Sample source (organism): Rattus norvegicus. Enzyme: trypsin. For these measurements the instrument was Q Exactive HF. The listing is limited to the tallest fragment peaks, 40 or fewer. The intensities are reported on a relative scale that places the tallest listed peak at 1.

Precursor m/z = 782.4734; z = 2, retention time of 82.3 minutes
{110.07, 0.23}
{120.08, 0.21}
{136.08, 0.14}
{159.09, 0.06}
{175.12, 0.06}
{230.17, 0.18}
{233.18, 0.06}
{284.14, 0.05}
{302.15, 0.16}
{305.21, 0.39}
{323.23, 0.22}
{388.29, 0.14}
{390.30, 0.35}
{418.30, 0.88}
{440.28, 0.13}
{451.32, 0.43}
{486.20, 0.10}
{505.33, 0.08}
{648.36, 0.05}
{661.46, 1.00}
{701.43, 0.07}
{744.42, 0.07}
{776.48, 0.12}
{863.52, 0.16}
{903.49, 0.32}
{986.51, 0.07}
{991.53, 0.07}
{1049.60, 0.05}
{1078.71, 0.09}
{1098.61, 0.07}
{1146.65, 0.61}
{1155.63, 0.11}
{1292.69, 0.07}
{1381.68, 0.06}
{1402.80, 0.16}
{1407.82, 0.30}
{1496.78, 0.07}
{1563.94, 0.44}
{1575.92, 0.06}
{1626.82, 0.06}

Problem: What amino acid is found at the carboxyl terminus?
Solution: The residue is lysine (K).

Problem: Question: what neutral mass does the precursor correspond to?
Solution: Subtract 1.00728 from the m/z and multiply the result by 2: 1562.932 Da.

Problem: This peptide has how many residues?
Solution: A total of 8 residues.

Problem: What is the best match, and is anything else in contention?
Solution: (+304.21)-LPWSDPLK(+304.21)
Probability correct: 0.99
Alternatives: n/a

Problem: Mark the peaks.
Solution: [(159.09, "immonium W"), (284.14, "int PW"), (305.21, "intact tag"), (390.30, "a(1)"), (418.30, "b(1)"), (451.32, "y(1)"), (486.20, "int PWSD"), (661.46, "y(3)"), (701.43, "b(3)"), (776.48, "y(4)"), (863.52, "y(5)"), (903.49, "b(5)"), (1049.60, "y(6)"), (1146.65, "y(7)"), (1563.94, "precursor")]

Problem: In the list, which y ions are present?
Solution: y1, y3, y4, y5, y6 and y7.

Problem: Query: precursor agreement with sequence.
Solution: The mass error is +0.3 ppm, as the calculated m/z is 782.4732.

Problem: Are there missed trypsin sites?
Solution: The peptide contains none.

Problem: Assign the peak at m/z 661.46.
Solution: The peak at m/z 661.46 is assigned to y(3), which represents the last 3 residues (PLK), charge 1+.